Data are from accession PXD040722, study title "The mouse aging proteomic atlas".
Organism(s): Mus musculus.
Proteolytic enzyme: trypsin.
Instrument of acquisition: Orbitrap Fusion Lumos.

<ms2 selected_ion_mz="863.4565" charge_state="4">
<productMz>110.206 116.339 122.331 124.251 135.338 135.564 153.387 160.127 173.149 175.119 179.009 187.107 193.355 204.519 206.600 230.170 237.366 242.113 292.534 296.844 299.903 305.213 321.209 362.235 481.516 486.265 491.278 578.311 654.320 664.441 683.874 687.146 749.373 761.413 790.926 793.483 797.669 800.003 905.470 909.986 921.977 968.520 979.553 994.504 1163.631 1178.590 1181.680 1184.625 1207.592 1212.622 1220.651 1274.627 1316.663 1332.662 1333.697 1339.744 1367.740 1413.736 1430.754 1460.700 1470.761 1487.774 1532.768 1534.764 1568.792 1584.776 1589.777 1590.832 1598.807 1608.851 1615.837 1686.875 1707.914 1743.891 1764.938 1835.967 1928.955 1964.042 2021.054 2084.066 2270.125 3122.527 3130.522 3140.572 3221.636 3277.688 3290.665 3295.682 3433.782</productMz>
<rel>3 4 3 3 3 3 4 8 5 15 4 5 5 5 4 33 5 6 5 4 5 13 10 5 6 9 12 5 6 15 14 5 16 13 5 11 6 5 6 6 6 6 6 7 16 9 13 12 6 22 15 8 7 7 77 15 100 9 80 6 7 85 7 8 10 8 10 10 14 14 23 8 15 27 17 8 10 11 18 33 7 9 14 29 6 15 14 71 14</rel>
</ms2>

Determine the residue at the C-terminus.
R, arginine.

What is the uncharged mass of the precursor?
The calculation (m/z − 1.00728) × 4 returns 3449.797 Da.

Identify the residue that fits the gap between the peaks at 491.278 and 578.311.
The residue matching the gap of 87.033 is serine (S), residue mass 87.032.

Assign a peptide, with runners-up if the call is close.
1) [TMTpro]-GESGNK[TMTpro]GEPGSVGAQGPP[Oxidation]GPSGEEGK[TMTpro]R | highly likely, 90%

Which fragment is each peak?
175.119 -> y1, 187.107 -> int(SV), 242.113 -> int(PGS), 305.213 -> intact tag, 362.235 -> b1, 491.278 -> b2, 578.311 -> b3, 664.441 -> y3, 749.373 -> b5, 761.413 -> b10++, 793.483 -> y4, 909.986 -> b14-NH3++, 921.977 -> y16++, 979.553 -> y6, 1163.631 -> y8, 1181.680 -> b6, 1220.651 -> y9, 1316.663 -> y10-NH3, 1333.697 -> y10, 1339.744 -> a8, 1367.740 -> b8, 1413.736 -> y11-NH3, 1430.754 -> y11, 1470.761 -> y12-NH3, 1487.774 -> y12, 1590.832 -> b11-H2O, 1598.807 -> y13-NH3, 1608.851 -> b11, 1615.837 -> y13, 1686.875 -> y14, 1707.914 -> b12, 1743.891 -> y15, 1764.938 -> b13, 1835.967 -> b14, 1964.042 -> b15, 2021.054 -> b16, 2084.066 -> y19, 2270.125 -> y21

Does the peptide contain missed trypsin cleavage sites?
Missed cleavage count: 2; located after K6 and K26.

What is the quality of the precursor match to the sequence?
Error in ppm: +0.4 (calculated m/z 863.4562).

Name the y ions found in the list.
y1, y3, y4, y6, y8, y9, y10, y11, y12, y13, y14, y15, y16, y19 and y21.

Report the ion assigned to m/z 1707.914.
The peak at m/z 1707.914 is the ion b12, which here means the first 12 residues (GESGNKGEPGSV), charge 1+.